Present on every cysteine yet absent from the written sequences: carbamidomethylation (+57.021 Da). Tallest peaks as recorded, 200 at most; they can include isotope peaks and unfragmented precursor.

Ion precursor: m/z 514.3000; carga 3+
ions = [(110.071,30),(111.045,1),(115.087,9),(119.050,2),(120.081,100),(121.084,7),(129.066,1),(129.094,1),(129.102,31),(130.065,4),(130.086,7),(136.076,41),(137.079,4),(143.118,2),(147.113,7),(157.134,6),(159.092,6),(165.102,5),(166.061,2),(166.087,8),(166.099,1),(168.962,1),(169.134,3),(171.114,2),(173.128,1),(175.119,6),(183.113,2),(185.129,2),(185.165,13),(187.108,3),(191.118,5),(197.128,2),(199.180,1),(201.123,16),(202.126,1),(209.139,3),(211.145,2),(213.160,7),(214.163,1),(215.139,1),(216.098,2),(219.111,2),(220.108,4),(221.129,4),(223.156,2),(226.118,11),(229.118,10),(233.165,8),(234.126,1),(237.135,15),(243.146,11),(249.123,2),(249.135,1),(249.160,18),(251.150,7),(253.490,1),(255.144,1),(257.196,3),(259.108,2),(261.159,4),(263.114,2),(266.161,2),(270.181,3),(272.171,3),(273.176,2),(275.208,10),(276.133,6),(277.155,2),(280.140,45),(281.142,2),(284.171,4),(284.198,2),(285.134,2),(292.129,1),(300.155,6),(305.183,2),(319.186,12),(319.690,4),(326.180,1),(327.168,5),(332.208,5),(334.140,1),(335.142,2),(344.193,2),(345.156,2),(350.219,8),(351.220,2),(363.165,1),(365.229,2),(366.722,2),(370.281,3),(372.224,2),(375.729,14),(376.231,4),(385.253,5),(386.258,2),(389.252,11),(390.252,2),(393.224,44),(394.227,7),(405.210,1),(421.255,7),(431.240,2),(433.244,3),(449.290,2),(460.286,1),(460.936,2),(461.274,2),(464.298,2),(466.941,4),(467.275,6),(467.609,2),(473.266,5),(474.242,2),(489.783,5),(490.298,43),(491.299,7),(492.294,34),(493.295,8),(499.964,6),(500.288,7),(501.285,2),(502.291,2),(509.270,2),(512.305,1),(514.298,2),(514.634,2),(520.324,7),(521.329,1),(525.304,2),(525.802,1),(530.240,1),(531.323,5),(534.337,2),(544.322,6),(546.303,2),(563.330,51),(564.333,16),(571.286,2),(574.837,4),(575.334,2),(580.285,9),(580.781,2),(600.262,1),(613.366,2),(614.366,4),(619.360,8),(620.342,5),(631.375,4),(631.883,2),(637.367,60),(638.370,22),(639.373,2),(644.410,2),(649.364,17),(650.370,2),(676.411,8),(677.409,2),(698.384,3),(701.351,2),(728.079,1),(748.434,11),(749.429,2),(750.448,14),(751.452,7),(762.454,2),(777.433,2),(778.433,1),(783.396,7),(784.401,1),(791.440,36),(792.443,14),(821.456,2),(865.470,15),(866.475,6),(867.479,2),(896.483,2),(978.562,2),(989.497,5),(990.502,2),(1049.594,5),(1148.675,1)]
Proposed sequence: [Carbamyl]-VHLVALDIFTNKK (prob. 0.90)
PTMs: carbamylation on the N-terminus
Formula: C71H117N19O19
Precursor error: +0.6 ppm
Explained intensity: 72%
Backbone bonds with an ion: 12 of 12
Protein match: Eukaryotic translation initiation factor 5A (NEMVEDRAFT_v1g176002, A7T0N1)
Protein positions: 59-71
Taxon: Nematostella vectensis
Identified fragments: 147.113: y1, 275.208: y2, 389.252: y3, 490.298: y4, 637.367: y5, 319.186: y5(2+), 750.448: y6, 375.729: y6(2+), 865.470: y7, 433.244: y7(2+), 978.562: y8, 489.783: y8(2+), 1049.594: y9, 525.304: y9(2+), 1148.675: y10, 574.837: y10(2+), 631.375: y11(2+), 421.255: y11(3+), 466.941: y12(3+), 280.140: b2, 393.224: b3, 492.294: b4, 563.330: b5, 676.411: b6, 791.440: b7, 129.102: y1-18, 130.086: y1-17, 257.196: y2-18, 372.224: y3-17, 473.266: y4-17, 619.360: y5-18, 620.342: y5-17, 366.722: y6-18(2+), 115.087: a1, 365.229: a3, 464.298: a4, 514.298: prec(3+), 143.118: int. VA-28, 157.134: int. AL-28, 171.114: int. VA, 185.129: int. AL, 185.165: int. LV-28, 201.123: int. LD-28, 213.160: int. LV, 216.098: int. TN, 221.129: int. FT-28, 223.156: int. HL-28, 229.118: int. LD, 233.165: int. IF-28, 243.146: int. NK, 249.123: int. FT, 251.150: int. HL, 261.159: int. IF, 284.198: int. LVA, 300.155: int. ALD, 326.180: int. TNK-18, 344.193: int. TNK, 345.156: int. FTN-18, 350.219: int. HLV, 363.165: int. FTN, 110.071: imm H, 120.081: imm F, 121.084: imm F 13C, 202.126: int. LD-28 13C, 214.163: int. LV 13C, 281.142: b2 13C, 319.690: y5(2+) 13C, 351.220: int. HLV 13C, 376.231: y6(2+) 13C, 390.252: y3 13C, 394.227: b3 13C, 467.275: y12(3+) 13C, 467.609: y12(3+) 13C2, 491.299: y4 13C, 493.295: b4 13C, 514.634: prec(3+) 13C, 525.802: y9(2+) 13C, 564.333: b5 13C, 575.334: y10(2+) 13C, 638.370: y5 13C, 639.373: y5 13C2, 677.409: b6 13C, 751.452: y6 13C, 792.443: b7 13C, 866.475: y7 13C, 867.479: y7 13C2

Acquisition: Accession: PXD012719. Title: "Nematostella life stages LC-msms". The sample was sourced from Nematostella vectensis. Protein cleavage by trypsin. Recorded with HCD fragmentation (instrument: Q Exactive).